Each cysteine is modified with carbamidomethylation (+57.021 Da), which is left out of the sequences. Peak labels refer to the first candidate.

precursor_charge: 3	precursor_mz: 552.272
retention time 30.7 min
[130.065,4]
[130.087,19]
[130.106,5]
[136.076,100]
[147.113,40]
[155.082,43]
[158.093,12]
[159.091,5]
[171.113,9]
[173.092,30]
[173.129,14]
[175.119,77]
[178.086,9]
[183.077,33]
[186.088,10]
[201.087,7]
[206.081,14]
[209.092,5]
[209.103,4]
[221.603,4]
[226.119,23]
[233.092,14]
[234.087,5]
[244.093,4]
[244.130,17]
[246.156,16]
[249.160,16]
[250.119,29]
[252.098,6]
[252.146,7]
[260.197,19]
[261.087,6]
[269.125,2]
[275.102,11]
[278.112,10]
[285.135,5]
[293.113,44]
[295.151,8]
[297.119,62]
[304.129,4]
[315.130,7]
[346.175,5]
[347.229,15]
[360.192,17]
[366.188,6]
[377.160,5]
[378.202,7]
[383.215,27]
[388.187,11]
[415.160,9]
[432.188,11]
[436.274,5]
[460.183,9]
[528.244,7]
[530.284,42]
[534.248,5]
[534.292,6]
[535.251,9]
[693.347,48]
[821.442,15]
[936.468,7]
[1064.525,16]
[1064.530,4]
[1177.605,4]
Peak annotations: 136.076 Y immonium, 158.093 y1-NH3, 171.113 int IG, 173.092 a2, 175.119 y1, 183.077 b2-H2O, 186.088 int AN, 201.087 b2, 209.103 int HA, 244.093 int GAD, 244.130 int DK, 246.156 y2, 250.119 int NY-CO, 278.112 int NY, 285.135 int FH, 297.119 b3-H2O, 315.130 b3, 366.188 y3-NH3, 383.215 y3, 460.183 b4-H2O, 530.284 y4, 693.347 y5, 821.442 y6, 936.468 y7, 1064.525 y9, 1177.605 y10
ID: EANYIGADKYFHAR (0.99)
Formula: C75H107N21O22
Calculated monoisotopic mass: 1653.7900 Da
Matched intensity: 58%
Bond coverage: 11 of 13
Measured neutral mass: 1653.794 Da

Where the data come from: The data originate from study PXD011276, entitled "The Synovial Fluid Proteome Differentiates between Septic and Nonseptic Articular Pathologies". This sample is of Equus caballus origin. Sample details: material: synovial fluid; health: healthy; collection: post mortem, abattoir; extract: ProteoMiner low-abundance protein enrichment, on-bead tryptic digest. Digestion protease: trypsin. The spectra were recorded on Q Exactive.